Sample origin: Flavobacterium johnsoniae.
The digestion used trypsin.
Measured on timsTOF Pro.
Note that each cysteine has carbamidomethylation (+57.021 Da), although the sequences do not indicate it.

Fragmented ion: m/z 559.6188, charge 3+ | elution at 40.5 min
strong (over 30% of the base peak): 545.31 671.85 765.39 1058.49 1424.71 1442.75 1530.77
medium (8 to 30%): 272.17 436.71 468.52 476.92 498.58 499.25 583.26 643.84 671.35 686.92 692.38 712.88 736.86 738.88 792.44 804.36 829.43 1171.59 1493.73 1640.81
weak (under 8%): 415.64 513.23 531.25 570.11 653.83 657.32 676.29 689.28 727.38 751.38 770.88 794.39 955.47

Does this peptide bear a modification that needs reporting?
Nope.

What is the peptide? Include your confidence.
FSTGLLNDHFELAGR
Assignment confidence: firm, 99%
Runners-up: none close

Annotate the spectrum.
545.31 -> y5; 671.35 -> y12 2+; 692.38 -> y6; 765.39 -> y14 2+; 829.43 -> y7; 1058.49 -> y9; 1171.59 -> y10; 1424.71 -> y13-H2O; 1442.75 -> y13

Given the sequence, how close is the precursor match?
Calc. m/z 559.6179, error +1.6 ppm.